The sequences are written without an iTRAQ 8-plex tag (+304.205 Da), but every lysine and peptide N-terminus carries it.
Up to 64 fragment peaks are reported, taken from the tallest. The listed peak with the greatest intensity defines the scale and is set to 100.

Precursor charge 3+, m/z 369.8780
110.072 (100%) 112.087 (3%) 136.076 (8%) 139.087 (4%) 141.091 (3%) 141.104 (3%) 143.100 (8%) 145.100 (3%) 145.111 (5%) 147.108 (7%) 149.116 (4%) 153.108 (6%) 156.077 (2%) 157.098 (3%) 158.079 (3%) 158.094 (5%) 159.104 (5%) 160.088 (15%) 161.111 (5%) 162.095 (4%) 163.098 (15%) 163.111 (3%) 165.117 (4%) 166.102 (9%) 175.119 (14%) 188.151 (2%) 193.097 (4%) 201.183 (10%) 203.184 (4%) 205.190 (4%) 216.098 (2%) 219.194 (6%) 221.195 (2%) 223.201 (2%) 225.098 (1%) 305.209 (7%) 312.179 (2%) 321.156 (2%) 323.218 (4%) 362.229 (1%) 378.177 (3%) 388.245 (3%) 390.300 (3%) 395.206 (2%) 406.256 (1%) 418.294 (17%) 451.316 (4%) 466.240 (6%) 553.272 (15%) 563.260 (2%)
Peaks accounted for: 110.07 is immonium H; 112.09 is immonium R-NH3; 136.08 is immonium Y; 158.09 is y1-NH3; 175.12 is y1; 216.10 is int(SAG); 225.10 is int(HS); 321.16 is y2-NH3; 378.18 is y3-NH3; 390.30 is a1; 395.21 is y3; 418.29 is b1; 466.24 is y4; 553.27 is y5
Potential peptides:
* LHSAGYR [99%]
Mods: only the fixed ones
Elemental formula: C42[13C]7H78N15[15N]O13
Monoisotopic mass: 1106.6139 Da
Precursor error: -1.6 ppm
Explained intensity: 52%
Cleavages seen: 5 of 6
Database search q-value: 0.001
Organism: Acanthochromis polyacanthus
Precursor neutral mass: 1106.612 Da

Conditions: This sample is of Acanthochromis polyacanthus origin. Conditions of this sample: material: whole brain; time: juvenile, 5 weeks old; extract: protein, tryptic peptides, SCX fractionated; mixed channels: control and elevated CO2 (short-term, long-term, inter-generational) for sensitive and tolerant parental phenotypes. The protease here was trypsin. Spectra from Q Exactive HF.